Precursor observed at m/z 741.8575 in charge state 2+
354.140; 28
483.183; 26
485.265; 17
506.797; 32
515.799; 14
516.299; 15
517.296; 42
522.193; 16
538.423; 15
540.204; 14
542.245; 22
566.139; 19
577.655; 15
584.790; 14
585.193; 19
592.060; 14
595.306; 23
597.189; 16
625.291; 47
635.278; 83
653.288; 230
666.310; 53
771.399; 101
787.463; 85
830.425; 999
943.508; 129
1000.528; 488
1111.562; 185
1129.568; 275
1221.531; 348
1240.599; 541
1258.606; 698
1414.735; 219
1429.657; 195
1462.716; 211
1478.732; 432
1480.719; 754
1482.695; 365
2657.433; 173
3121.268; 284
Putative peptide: SHEEGISPEEVAAK (90%)
Molecular formula: C62H99N17O25
Share of listed intensity explained: 57%
Bond coverage: 6 of 13
From protein: Cysteine--tRNA ligase (cysS, Q18CD5)
Neutral mass: 1481.700 Da
Stretches of unproven order: S1-H2, S7-E9, E10-K14
Marked peaks:
- 354.140: b3+
- 483.183: b4+
- 517.296: y5+
- 522.193: b5-H2O+
- 540.204: b5+
- 625.291: a6+
- 635.278: b6-H2O+
- 653.288: b6+
- 830.425: y8+
- 943.508: y9+
- 1000.528: y10+
- 1111.562: y11-H2O+
- 1129.568: y11+
- 1240.599: y12-H2O+
- 1258.606: y12+
- 1482.695: p+

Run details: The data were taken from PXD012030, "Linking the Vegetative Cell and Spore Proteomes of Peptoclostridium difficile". Material from Clostridioides difficile 630 was analysed. The study compares the proteomes of Peptoclostridium difficile vegetative cells and spores. 15N-labelled vegetative cells are mixed with unlabelled spores for relative quantification of proteins shared or specific to each cell form. Sample conditions: strain: 630; method: 15N metabolic labelling; ZIC-HILIC fractionation; nanoLC FT-ICR MS/MS. The digest was prepared with trypsin.